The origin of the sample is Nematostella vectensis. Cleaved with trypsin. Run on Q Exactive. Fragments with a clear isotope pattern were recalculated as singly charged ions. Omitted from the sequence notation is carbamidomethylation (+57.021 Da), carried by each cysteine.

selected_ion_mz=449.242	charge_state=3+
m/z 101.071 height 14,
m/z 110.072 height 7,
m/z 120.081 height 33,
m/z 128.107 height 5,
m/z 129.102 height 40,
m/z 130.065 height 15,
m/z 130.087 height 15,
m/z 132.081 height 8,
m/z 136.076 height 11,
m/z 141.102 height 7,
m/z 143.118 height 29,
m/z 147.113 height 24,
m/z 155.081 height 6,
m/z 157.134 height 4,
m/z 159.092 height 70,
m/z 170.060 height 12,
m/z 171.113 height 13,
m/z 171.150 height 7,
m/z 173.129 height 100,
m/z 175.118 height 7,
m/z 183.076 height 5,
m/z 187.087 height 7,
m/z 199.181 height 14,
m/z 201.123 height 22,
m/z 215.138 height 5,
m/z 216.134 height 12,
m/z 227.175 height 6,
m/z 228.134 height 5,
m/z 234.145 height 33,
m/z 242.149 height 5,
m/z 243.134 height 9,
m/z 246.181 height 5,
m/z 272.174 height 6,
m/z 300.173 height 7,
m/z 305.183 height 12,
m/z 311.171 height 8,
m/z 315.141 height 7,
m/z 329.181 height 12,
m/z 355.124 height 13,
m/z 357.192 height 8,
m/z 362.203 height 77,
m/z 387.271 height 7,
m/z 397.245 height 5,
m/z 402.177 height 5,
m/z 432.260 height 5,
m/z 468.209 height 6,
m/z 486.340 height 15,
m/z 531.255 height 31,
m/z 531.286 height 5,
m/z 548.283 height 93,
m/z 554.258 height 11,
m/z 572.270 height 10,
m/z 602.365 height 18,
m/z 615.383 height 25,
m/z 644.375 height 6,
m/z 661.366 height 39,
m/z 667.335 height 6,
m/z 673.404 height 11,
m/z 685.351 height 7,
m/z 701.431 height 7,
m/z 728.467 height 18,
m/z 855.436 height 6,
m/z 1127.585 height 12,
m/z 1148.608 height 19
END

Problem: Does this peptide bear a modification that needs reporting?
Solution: None to report.

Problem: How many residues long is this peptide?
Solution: Peptide length = 13 residues.

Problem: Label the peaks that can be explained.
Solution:
147.113 y(1) +K
234.145 y(2) +S
305.183 y(3) +A
362.203 y(4) +G
548.283 y(5) +W
661.366 y(6) +L
201.123 b(2) +SI
329.181 b(3) +Q
572.270 b(6) +ADG
685.351 b(7) +L
129.102 y(1)-H2O
130.087 y(1)-NH3
216.134 y(2)-H2O
531.255 y(5)-NH3
1127.585 y(11)-H2O
311.171 b(3)-H2O
554.258 b(6)-H2O
667.335 b(7)-H2O
173.129 a(2)
143.118 internal-GL-CO
171.113 internal-GL
199.181 internal-LL-CO
227.175 internal-LL
242.149 internal-IQ
272.174 internal-LW-CO
300.173 internal-LW
357.192 internal-LWG
402.177 internal-WGAS
101.071 Imm-Q
159.092 Imm-W

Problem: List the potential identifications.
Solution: SIQADGLLWGASK [very strong]

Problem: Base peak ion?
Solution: The signal at m/z 173.129 is annotated a(2): the first 2 residues (SI), charge 1+, minus CO.

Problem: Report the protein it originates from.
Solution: Translation elongation factor EF1B beta/delta subunit guanine nucleotide exchange domain-containing protein (NEMVEDRAFT_v1g155941, A8DVB0), residues 29 to 41.

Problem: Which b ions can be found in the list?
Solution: b2, b3, b6 and b7.

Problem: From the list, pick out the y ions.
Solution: y1, y2, y3, y4, y5 and y6.